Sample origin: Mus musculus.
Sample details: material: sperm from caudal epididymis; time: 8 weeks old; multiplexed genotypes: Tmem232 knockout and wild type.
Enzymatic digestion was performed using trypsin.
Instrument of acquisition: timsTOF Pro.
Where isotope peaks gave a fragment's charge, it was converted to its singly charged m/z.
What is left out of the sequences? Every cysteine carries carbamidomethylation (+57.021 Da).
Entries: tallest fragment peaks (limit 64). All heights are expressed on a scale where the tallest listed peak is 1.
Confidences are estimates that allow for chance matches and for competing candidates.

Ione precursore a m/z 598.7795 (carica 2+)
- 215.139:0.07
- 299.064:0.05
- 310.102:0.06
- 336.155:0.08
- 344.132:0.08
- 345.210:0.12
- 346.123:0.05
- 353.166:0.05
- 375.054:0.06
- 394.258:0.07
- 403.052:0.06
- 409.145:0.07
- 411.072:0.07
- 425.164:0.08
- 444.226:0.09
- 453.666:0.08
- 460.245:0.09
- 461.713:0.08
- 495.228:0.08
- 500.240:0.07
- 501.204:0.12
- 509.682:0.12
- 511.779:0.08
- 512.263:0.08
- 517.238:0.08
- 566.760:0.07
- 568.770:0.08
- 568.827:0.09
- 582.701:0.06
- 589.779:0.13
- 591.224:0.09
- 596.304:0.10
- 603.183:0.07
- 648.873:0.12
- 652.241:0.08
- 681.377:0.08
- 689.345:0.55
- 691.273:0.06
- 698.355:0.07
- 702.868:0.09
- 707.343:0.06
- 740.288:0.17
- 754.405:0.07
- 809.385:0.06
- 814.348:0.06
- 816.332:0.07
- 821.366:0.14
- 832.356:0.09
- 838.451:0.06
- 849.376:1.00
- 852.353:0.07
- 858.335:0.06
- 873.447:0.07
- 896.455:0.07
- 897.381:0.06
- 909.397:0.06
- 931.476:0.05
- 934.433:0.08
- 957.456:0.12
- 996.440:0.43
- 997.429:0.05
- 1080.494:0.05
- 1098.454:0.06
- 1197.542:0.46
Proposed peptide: VTFCTQDPTK, 99%
Modifications: only the fixed ones; Formula: C51H81N13O18S; Precursor error: -8.2 ppm; Explained intensity: 35%; Source protein: Endothelial lipase (Lipg, Q9WVG5); Location: 460-469; Organism: Mus musculus; Measured neutral mass: 1195.544 Da; Order taken from the database: V1-T2, T5-Q6, P8-K10
Annotation: 345.210 = y3, 460.245 = y4, 589.779 = prec-H2O++, 689.345 = y6, 832.356 = y7-NH3, 849.376 = y7, 852.353 = b7, 996.440 = y8